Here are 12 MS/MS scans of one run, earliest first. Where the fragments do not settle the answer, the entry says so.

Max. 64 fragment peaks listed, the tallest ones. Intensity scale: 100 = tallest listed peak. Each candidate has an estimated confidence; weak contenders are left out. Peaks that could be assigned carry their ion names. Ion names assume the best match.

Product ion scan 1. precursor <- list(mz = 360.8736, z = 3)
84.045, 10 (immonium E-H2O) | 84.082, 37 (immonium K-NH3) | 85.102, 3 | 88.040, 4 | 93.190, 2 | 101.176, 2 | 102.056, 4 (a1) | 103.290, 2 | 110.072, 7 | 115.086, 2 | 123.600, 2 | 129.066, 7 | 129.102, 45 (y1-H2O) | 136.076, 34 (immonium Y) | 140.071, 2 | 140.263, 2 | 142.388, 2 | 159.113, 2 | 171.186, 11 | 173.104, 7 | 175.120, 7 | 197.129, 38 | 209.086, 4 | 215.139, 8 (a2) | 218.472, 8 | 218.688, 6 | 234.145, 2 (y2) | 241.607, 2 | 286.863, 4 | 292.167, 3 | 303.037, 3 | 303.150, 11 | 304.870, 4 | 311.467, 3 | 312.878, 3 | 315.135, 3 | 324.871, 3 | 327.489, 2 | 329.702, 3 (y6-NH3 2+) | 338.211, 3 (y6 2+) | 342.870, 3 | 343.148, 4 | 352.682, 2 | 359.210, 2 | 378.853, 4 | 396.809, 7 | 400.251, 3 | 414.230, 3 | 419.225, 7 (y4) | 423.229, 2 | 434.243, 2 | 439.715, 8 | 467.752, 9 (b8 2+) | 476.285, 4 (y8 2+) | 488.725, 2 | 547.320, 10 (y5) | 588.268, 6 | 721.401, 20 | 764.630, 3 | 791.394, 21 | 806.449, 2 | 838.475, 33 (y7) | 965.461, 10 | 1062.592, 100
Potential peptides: {"EIYKKGQSK": 0.95}
Precursor mass error: +1.4 ppm | Bond coverage: 7 of 8 | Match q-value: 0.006

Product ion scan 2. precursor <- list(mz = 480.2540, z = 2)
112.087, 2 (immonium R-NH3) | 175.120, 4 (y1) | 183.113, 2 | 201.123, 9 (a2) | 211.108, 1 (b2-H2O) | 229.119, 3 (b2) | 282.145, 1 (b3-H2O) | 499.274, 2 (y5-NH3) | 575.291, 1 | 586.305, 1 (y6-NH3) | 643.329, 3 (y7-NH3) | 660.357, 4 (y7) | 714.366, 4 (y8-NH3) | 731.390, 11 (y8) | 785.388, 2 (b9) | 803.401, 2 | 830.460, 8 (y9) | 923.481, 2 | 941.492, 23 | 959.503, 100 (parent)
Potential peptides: {"EVAGSGGARR": 0.90}
Precursor mass error: -1.0 ppm | Bond coverage: 4 of 9 | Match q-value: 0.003

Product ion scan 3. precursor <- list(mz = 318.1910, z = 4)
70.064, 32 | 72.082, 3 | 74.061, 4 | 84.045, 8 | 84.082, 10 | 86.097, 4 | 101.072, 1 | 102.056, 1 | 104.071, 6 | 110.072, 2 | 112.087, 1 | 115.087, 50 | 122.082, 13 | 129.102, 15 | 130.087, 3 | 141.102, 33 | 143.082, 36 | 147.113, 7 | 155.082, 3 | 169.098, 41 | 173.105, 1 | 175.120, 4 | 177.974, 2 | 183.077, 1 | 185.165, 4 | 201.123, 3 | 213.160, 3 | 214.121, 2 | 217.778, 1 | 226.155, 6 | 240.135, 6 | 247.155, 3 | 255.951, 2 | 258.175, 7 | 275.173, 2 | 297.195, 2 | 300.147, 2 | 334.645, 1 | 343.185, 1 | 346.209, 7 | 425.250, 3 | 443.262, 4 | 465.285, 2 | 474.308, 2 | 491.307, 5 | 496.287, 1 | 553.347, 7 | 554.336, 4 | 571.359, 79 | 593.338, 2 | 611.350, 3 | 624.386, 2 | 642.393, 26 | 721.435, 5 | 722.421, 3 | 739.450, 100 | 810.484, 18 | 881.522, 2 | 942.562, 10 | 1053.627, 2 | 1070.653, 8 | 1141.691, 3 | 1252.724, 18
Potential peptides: unidentified

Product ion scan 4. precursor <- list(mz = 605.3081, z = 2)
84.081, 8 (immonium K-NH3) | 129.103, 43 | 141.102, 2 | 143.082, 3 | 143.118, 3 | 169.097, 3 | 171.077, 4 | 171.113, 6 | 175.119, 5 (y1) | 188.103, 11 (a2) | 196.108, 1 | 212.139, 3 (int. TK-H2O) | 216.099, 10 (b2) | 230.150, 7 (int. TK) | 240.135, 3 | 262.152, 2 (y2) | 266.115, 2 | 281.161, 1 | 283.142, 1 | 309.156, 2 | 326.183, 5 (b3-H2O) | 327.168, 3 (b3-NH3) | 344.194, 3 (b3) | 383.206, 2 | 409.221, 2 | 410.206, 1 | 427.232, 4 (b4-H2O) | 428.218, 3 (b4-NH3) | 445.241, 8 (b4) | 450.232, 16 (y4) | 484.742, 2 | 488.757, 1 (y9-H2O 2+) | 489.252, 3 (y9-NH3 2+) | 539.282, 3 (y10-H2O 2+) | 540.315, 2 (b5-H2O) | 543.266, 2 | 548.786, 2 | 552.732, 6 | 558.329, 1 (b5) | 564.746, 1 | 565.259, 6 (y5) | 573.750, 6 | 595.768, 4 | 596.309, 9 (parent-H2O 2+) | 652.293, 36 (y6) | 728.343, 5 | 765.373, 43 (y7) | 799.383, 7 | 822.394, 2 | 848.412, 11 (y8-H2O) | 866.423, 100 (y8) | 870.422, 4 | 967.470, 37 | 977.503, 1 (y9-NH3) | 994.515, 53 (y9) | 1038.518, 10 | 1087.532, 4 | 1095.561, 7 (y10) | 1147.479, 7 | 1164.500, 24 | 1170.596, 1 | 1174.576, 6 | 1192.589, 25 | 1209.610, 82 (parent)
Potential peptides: {"NTKTISDSTSR": 0.99}
Precursor mass error: +1.6 ppm | Bond coverage: 9 of 10 | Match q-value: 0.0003

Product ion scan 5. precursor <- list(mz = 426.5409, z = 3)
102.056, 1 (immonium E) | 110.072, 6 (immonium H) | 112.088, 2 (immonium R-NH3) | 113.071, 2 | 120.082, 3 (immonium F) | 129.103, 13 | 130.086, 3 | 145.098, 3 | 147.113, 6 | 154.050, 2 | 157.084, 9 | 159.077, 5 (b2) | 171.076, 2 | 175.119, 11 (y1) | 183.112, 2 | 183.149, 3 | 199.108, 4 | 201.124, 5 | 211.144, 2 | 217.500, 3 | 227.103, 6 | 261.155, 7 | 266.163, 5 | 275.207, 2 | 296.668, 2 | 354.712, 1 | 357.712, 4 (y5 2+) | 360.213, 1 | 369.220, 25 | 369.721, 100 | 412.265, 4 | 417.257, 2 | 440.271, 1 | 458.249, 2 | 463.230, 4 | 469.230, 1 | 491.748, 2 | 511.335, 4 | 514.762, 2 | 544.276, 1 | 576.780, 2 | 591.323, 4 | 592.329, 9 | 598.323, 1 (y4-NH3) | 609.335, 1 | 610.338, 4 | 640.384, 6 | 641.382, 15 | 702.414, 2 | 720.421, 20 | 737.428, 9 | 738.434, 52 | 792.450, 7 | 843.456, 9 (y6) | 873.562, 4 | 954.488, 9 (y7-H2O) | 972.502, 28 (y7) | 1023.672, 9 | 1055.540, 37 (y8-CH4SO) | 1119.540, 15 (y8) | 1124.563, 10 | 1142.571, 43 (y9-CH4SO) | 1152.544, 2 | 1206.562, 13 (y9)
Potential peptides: {"ASM[Oxidation]EEVFHRR": 0.90}
Precursor mass error: +2.0 ppm | Bond coverage: 6 of 9 | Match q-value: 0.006

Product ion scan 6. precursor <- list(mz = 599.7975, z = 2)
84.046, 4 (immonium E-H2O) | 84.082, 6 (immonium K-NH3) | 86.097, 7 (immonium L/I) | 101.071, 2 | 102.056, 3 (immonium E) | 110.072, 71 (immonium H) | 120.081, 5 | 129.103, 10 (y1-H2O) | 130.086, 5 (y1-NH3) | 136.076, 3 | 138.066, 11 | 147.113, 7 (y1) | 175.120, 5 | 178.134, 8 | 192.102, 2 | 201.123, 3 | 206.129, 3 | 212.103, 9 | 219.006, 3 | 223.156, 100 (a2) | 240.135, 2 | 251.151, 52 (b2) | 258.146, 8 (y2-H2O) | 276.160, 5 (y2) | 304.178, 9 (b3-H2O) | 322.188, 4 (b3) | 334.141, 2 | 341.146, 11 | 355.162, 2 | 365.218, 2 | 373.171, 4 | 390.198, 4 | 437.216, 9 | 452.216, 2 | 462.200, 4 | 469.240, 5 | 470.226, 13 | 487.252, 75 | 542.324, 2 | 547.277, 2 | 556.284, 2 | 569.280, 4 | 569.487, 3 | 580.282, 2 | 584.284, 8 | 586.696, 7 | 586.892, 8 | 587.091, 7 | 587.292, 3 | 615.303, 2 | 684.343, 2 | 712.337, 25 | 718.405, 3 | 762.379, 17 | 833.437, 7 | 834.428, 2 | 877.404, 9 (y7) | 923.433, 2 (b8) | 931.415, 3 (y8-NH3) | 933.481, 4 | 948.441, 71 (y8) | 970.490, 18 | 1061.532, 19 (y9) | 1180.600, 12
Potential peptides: {"HIAMENNLEK": 0.70, "something unlisted": 0.30}

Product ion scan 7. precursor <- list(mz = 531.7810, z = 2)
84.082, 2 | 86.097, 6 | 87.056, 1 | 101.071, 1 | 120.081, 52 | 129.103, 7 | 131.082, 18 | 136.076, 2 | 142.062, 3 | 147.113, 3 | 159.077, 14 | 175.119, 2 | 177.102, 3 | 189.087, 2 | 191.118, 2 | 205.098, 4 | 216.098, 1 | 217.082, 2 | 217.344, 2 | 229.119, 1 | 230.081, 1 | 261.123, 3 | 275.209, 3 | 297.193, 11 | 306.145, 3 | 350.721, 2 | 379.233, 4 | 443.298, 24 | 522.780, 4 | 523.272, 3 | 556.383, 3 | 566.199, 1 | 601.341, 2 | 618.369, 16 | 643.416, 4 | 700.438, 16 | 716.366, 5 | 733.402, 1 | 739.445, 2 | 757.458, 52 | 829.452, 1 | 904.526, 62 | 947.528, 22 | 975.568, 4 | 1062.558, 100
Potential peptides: no confident match
Several fragments fit a peptide of similar m/z: SAFGGSLPAKK [z=2] - y1 147.113, b2 159.077, y2 275.209, b3 306.145, y4 443.298, y5 556.383, y6 643.416, y7 700.438, y8 757.458, y9 904.526, y10 975.568

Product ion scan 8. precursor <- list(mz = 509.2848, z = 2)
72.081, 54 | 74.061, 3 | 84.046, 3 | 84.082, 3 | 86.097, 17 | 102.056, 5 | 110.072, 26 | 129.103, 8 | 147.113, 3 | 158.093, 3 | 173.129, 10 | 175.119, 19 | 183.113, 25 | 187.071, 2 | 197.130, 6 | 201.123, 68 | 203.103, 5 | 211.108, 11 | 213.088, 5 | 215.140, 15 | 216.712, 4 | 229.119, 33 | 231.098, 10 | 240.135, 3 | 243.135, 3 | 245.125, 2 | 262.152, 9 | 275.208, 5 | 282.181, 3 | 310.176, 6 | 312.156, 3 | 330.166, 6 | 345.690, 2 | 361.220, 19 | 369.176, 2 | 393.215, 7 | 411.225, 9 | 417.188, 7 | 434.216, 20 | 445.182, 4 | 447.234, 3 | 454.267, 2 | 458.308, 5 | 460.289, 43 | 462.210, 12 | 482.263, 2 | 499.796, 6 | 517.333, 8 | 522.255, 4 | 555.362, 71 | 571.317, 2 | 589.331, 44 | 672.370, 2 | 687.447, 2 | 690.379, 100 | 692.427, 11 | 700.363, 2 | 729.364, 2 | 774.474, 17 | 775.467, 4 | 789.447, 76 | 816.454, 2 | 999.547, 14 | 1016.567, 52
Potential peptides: no peptide assigned

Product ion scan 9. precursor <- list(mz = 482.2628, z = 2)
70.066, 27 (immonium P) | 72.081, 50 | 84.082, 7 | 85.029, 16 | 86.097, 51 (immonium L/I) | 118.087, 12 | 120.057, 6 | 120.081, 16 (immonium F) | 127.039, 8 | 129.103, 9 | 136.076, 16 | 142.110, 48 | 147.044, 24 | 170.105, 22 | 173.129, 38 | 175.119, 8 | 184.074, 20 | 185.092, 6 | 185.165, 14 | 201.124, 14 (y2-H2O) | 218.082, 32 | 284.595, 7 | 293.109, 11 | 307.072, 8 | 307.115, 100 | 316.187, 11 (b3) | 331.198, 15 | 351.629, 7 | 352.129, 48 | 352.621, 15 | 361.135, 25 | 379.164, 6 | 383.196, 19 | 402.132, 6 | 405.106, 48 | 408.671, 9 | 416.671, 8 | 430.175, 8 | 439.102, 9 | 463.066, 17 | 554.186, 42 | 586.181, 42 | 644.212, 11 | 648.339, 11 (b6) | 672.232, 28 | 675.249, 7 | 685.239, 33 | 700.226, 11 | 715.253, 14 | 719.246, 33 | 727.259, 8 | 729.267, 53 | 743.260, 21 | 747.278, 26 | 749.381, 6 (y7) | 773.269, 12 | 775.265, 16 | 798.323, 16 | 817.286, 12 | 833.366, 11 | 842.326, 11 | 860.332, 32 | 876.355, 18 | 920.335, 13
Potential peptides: {"LTTGFQPSL": 0.30, "something unlisted": 0.70}

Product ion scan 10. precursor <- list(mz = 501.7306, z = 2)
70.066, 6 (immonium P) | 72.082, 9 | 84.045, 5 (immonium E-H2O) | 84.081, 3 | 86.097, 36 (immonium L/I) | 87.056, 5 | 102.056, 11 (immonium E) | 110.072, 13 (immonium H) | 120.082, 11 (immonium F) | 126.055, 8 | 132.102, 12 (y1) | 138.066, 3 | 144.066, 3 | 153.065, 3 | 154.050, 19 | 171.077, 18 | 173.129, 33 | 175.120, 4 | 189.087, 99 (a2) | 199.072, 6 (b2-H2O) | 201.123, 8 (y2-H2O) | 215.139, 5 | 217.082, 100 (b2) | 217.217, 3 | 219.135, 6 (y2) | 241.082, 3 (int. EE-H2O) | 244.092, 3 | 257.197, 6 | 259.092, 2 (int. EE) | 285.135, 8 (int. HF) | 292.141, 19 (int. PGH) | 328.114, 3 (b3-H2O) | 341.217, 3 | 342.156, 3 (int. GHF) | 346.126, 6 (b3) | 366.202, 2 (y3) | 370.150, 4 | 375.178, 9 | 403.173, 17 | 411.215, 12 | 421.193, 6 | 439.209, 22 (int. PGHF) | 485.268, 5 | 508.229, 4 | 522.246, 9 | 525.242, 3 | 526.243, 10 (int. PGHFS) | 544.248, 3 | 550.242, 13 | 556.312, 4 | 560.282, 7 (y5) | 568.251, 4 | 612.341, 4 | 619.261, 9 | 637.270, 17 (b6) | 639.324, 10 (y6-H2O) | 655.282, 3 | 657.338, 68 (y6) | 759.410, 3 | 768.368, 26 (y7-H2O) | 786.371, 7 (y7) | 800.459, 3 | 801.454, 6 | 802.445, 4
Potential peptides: {"SEEPGHFSL": 0.80, "something unlisted": 0.20}

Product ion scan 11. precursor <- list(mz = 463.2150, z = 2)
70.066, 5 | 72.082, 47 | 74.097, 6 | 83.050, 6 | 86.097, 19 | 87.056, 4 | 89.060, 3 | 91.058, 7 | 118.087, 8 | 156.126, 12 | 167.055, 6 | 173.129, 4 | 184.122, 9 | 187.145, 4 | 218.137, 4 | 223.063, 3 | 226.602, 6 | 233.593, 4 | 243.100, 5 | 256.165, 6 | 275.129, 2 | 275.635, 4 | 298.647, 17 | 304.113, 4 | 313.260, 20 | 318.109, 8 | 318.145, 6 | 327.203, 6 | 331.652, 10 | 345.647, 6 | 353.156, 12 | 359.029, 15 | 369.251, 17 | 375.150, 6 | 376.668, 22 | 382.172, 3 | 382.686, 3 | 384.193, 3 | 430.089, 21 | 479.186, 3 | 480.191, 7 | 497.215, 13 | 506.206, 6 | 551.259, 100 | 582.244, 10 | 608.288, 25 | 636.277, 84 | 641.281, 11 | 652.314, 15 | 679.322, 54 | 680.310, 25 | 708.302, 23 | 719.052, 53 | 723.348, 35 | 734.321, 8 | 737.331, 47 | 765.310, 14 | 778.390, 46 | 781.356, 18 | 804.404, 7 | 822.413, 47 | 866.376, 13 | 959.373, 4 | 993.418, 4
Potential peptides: unidentified

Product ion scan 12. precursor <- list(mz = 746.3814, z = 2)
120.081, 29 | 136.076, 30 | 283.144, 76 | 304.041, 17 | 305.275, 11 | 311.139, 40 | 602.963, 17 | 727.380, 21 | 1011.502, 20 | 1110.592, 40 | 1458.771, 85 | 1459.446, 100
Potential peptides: none found

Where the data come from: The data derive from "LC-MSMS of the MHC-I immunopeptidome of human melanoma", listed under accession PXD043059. Sample source (organism): Homo sapiens. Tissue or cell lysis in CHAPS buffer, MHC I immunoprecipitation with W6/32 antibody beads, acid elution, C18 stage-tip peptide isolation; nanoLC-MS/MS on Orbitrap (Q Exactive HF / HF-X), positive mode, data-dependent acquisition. Sample conditions: extract: MHC class I immunoprecipitated peptides. Protease digestion: not performed.